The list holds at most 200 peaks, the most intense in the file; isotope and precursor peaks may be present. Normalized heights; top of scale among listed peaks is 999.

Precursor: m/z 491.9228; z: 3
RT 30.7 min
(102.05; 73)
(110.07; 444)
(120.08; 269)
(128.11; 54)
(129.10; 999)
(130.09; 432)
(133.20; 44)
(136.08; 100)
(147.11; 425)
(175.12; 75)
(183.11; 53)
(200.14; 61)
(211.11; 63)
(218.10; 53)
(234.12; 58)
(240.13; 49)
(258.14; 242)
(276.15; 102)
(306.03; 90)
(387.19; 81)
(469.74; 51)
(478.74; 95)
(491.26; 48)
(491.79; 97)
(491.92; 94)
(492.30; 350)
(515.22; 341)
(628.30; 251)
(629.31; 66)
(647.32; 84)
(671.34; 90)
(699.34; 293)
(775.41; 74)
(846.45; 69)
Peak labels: y1 +K at 147.11 | y2 +E at 276.15 | y5 +ELE at 647.32 | y6 +K at 775.41 | y7 +A at 846.45 | b4 at 515.22 | b5 +L at 628.30 | b6 +A at 699.34 | b8 2+ +KE at 478.74 | y1-H2O at 129.10 | y1-NH3 at 130.09 | y2-H2O at 258.14 | y3-H2O at 387.19 | b8-H2O 2+ at 469.74 | a1 at 102.05 | a6 at 671.34 | p 3+ at 491.92 | internal-AK at 200.14 | b5 isotope at 629.31
Candidate: ERDNLAKELEEK
Estimated probability: 99%
Modified residues: none; Mass error: -0.3 ppm; Backbone bonds with an ion: 7 of 11; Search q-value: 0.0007; From protein: Plasmalemma vesicle-associated protein (PLVAP, Q9BX97); Position in protein: 357-368; Taxon: Homo sapiens

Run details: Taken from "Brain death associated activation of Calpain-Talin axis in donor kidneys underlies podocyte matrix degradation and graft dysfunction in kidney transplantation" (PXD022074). The sample was taken from Homo sapiens. The proteins were cleaved with trypsin. Mass spectrometer: Q Exactive HF.